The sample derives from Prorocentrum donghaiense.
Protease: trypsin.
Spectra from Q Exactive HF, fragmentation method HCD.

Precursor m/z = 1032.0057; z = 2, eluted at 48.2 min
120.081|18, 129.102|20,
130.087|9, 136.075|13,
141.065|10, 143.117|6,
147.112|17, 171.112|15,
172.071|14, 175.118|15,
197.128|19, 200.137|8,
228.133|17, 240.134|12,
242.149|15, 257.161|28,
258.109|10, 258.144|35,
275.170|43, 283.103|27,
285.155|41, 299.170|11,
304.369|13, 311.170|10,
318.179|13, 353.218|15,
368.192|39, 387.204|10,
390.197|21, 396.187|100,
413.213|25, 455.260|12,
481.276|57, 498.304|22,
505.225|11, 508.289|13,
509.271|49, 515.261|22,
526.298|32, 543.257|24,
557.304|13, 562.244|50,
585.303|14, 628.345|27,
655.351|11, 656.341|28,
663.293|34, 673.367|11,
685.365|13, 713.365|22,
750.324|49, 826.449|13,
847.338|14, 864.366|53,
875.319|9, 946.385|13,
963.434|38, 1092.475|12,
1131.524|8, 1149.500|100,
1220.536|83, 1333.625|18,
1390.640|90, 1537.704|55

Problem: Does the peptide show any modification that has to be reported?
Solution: No, none.

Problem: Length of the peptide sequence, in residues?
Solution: The peptide has 21 residues.

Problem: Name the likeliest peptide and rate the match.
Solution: AGIGNLFGLAGEVNSTGDDQK, 0.99

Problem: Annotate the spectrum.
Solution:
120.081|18 [F immonium], 129.102|20 [y1-H2O],
130.087|9 [y1-NH3], 136.075|13 [n/a],
141.065|10 [n/a], 143.117|6 [int(GI-CO)],
147.112|17 [y1], 171.112|15 [int(GI)],
172.071|14 [int(GN)], 175.118|15 [n/a],
197.128|19 [n/a], 200.137|8 [int(NL-CO)],
228.133|17 [int(NL)], 240.134|12 [n/a],
242.149|15 [b3], 257.161|28 [y2-H2O],
258.109|10 [int(AGE)], 258.144|35 [y2-NH3],
275.170|43 [y2], 283.103|27 [n/a],
285.155|41 [int(IGN)], 299.170|11 [b4],
304.369|13 [n/a], 311.170|10 [n/a],
318.179|13 [int(LFG)], 353.218|15 [n/a],
368.192|39 [n/a], 387.204|10 [n/a],
390.197|21 [y3], 396.187|100 [b5-NH3],
413.213|25 [b5], 455.260|12 [n/a],
481.276|57 [n/a], 498.304|22 [a6],
505.225|11 [y4], 508.289|13 [b6-H2O],
509.271|49 [b6-NH3], 515.261|22 [n/a],
526.298|32 [b6], 543.257|24 [n/a],
557.304|13 [n/a], 562.244|50 [y5],
585.303|14 [n/a], 628.345|27 [n/a],
655.351|11 [b7-H2O], 656.341|28 [b7-NH3],
663.293|34 [y6], 673.367|11 [b7],
685.365|13 [n/a], 713.365|22 [b8-NH3],
750.324|49 [y7], 826.449|13 [b9-NH3],
847.338|14 [y8-NH3], 864.366|53 [y8],
875.319|9 [n/a], 946.385|13 [n/a],
963.434|38 [y9], 1092.475|12 [y10],
1131.524|8 [n/a], 1149.500|100 [y11],
1220.536|83 [y12], 1333.625|18 [y13],
1390.640|90 [y14], 1537.704|55 [y15]